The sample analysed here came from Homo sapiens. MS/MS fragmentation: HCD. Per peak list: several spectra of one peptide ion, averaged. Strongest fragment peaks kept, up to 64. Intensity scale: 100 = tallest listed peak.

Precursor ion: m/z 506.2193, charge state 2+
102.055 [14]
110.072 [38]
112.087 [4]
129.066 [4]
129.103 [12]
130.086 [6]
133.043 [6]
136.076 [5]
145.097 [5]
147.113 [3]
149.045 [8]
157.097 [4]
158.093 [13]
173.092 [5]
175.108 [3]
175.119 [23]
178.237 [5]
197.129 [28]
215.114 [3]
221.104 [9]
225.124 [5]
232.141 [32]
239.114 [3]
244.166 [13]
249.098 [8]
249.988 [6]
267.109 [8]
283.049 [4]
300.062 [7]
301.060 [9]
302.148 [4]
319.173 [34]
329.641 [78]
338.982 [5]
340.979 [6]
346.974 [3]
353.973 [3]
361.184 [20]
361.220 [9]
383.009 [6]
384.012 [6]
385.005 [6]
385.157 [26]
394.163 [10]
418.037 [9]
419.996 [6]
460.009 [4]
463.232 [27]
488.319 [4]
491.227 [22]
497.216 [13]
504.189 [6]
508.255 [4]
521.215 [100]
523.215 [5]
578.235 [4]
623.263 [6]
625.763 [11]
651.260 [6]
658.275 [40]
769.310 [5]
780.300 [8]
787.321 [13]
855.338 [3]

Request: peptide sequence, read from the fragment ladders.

Precursor m/z = 506.2193, charge = 2+, neutral mass = 1010.424 Da.

y series, read from the C-terminus, starting from water plus a proton (19.018):
y1 175.119: +156.101 = R
y2 232.141: +57.022 = G
y3 361.184: +129.043 = E
y(n) 521.215: +160.031 = perhaps C + G (order unknown)
y(n) 658.275: +137.060 = H
y(n) 787.321: +129.046 = E
Interval from the last y ion to the full peptide (MH+): 224.11 = perhaps H + S (order unknown)

Series: b; read from: N-terminus; start: a proton (1.007):
b(n) 225.124: +224.117 = a gap of unknown composition
b(n) 491.227: +266.103 = perhaps E + H (order unknown)
b(n) 651.260: +160.033 = perhaps C + G (order unknown)
b(n) 780.300: +129.040 = E
Last b -> MH+ - H2O (whole peptide): 213.12 = perhaps G + R, or N + V (order unknown)

Sequence with mass gaps: {224.117}EH{160.033}EGR.

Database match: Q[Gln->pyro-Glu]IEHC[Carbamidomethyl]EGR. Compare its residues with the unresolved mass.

Q[Gln->pyro-Glu]I accounts for the 224.117 gap (calc. 224.116).
C[Carbamidomethyl] accounts for the 160.033 gap (calc. 160.031).
Its calculated mass is 1010.424 Da, and the precursor gives 1010.424.

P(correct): 99%
Matched peaks: 521.22 (y4), 329.64 (y5++), 658.28 (y5), 110.07 (imm. H), 232.14 (y2), 197.13 (a2), 463.23 (a4), 385.16 (y6-H2O++), 175.12 (y1), 491.23 (b4), 361.18 (y3), 102.06 (imm. E), 497.22 (precursor-H2O++), 158.09 (y1-NH3), 787.32 (y6), 394.16 (y6++), 780.30 (b6), 267.11 (internal EH), 249.10 (internal EH-H2O), 504.19 (y4-NH3), 623.26 (a5), 651.26 (b5), 133.04 (imm. C(cam)), 769.31 (y6-H2O), 225.12 (b2), 112.09 (imm. R-NH3), 215.11 (y2-NH3), 239.11 (internal EH-CO)